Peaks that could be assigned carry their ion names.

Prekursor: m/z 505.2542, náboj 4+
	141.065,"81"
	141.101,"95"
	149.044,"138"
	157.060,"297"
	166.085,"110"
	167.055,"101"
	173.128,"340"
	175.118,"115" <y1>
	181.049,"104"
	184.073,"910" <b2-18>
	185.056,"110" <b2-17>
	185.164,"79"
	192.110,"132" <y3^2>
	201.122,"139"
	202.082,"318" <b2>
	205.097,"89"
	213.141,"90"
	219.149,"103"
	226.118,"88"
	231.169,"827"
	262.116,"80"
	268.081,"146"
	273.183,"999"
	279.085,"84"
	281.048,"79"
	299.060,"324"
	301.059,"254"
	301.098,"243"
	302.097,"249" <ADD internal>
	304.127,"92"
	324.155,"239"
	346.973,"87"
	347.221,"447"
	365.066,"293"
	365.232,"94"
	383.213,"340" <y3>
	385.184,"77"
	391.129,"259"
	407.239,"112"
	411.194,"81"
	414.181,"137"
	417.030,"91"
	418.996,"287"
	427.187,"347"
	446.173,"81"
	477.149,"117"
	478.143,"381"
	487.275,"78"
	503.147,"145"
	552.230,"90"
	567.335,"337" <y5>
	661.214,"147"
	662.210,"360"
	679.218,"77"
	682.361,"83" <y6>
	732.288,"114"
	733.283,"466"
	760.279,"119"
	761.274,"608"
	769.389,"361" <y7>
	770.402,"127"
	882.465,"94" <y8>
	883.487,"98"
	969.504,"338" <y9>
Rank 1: SNFGTADDLKSLSDALHAR
Posterior probability: 90%
Chemical formula: C85H136N26O31
Matched intensity: 24%
Cleavages seen: 8 of 18

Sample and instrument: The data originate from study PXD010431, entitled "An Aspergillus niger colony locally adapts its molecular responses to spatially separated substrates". The biological source of the sample is Aspergillus niger. Experimental condition: extract: tryptic peptides. Proteolysis was carried out with trypsin. Instrument | Q Exactive.